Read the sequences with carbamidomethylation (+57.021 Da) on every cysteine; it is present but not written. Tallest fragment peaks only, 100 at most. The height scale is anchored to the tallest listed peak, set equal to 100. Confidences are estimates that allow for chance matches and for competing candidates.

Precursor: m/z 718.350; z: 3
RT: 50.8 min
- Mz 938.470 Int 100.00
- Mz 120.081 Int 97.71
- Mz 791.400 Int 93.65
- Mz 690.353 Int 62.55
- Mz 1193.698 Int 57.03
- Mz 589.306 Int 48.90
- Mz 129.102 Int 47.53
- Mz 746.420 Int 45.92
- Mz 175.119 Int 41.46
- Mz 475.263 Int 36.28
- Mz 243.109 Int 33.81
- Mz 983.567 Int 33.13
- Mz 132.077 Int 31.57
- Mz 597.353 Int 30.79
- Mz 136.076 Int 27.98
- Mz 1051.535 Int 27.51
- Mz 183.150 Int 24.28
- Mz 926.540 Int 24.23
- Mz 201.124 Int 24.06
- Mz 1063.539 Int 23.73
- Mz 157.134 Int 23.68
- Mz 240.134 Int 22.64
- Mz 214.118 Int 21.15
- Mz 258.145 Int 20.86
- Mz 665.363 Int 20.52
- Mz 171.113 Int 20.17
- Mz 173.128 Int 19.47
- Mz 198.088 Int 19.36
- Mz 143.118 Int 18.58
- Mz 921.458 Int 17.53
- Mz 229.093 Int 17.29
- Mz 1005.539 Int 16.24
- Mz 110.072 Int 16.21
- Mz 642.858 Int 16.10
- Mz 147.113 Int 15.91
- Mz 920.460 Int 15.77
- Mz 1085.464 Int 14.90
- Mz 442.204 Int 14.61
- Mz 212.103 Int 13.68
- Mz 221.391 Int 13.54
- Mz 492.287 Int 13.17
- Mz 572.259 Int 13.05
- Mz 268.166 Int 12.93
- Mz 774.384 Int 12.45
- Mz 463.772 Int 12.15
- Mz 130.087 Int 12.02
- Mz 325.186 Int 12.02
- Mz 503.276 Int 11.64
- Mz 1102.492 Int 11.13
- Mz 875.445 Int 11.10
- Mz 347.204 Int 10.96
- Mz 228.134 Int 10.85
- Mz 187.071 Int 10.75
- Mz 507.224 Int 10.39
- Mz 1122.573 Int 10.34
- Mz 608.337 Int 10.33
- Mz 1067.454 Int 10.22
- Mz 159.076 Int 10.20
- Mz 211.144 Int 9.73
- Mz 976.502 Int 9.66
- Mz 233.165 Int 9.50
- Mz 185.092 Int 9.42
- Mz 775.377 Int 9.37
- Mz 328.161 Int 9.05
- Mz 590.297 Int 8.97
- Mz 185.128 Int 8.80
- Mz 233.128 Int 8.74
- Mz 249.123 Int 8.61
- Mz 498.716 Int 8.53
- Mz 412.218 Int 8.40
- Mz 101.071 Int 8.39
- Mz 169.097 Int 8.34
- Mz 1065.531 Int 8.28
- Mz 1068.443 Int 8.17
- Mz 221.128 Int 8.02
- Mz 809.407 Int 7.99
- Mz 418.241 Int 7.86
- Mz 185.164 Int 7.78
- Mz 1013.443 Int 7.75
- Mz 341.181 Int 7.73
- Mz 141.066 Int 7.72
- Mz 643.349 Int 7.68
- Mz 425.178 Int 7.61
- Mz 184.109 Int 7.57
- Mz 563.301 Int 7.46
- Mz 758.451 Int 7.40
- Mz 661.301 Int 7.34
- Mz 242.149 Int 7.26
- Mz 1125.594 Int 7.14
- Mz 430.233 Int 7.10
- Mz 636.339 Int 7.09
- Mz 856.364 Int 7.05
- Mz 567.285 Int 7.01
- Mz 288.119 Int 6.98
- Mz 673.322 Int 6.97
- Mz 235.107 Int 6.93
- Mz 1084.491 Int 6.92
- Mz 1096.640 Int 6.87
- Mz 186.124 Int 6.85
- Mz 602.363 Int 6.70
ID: VNNNPYGNGTAIFTTNGATAR - 0.99
Mods: none; Explained intensity: 45%; Bonds covered: 12 of 20; Source protein: Methylmalonate-semialdehyde/malonate-semialdehyde dehydrogenase [acylating], mitochondrial (ALDH6A1, Q02252); Position in protein: 438-458; Measured neutral mass: 2152.028 Da
Fragment assignments:
120.08  imm(F)
136.08  imm(Y)
141.07  int. GT-H2O
157.13  int. AI-CO
159.08  int. GT
175.12  y1
184.11  int. NP-CO
185.13  int. AI
186.12  a2
212.10  int. NP
214.12  b2
221.13  int. FT-CO
229.09  int. NN
243.11  int. NGA
249.12  int. FT
328.16  b3
347.20  y3
418.24  y4
425.18  b4-NH3
442.20  b4
475.26  y5
589.31  y6
673.32  y7-NH3
690.35  y7
791.40  y8
856.36  b8-NH3
920.46  y9-H2O
921.46  y9-H2O+i
938.47  y9
1013.44  b10-H2O
1084.49  b11-H2O
1085.46  b11-NH3
1102.49  b11

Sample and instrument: The material is from Homo sapiens. Fragmentation mode: HCD.